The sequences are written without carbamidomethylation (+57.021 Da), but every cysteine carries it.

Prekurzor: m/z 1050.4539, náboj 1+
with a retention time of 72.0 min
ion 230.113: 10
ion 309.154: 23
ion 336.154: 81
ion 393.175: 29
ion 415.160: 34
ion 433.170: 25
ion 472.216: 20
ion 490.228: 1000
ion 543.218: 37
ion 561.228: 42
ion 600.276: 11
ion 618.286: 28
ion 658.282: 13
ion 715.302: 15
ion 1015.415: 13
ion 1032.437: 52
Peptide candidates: {"[Gln->pyro-Glu]-QGYTQPGPGY": "fairly high"}
Mods: cyclisation to pyroglutamate on the N-terminus
Share of listed intensity explained: 95%
Bonds covered: 4 of 9
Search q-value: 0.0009
Fragment annotation: 490.228 is y(5); 336.154 is y(3); 1032.437 is p-H2O; 561.228 is b(5); 543.218 is b(5)-H2O; 393.175 is y(4); 618.286 is y(6); 433.170 is b(4); 309.154 is internal PGPG; 715.302 is b(7); 658.282 is b(6); 230.113 is internal TQ

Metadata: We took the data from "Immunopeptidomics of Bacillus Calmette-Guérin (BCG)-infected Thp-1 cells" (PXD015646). The sample: organism: Homo sapiens infected with Mycobacterium bovis BCG; strain: THP-1; material: macrophage-like cells (PMA-differentiated); treatment: infection with BCG-GFP; extract: HLA class I-bound peptides (W6/32 immunoprecipitation); fraction: pooled even HPLC fractions. Peptides analyzed as is, no protease digest. Instrument used: Orbitrap Fusion Lumos.